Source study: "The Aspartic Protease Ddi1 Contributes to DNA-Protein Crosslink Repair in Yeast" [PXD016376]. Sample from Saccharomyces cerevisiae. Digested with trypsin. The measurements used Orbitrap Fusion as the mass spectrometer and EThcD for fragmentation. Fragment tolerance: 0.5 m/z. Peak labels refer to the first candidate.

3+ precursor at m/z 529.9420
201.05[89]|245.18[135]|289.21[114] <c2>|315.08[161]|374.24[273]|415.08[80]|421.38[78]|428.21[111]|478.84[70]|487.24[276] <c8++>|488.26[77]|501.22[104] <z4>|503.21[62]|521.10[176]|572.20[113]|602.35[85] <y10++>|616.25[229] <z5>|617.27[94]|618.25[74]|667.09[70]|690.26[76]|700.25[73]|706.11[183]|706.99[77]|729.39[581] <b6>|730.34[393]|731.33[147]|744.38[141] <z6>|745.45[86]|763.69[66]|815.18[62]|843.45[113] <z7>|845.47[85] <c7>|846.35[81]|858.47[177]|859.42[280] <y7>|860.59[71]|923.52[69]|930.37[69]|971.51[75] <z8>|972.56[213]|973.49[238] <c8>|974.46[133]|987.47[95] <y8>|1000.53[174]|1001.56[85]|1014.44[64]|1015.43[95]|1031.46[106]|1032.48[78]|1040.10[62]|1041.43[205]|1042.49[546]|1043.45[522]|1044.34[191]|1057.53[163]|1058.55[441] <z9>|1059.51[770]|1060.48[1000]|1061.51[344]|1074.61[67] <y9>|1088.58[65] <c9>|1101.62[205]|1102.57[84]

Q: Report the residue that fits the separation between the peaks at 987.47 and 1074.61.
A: That is a gap of 87.14, so it matches serine (S) (residue mass 87.03).

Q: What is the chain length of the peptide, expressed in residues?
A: The peptide has 13 residues.

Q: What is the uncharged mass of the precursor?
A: 1586.804 Da, calculated as (m/z − 1.00728) × 3.

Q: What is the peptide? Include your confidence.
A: RDLESQVQDLQTR
Probability correct: 0.99

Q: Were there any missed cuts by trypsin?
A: Missed cleavages: 1; C-terminal to R1.

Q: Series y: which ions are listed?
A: y7, y8, y9 and y10.

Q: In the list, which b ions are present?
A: b6.

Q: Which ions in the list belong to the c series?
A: c2, c7, c8 and c9.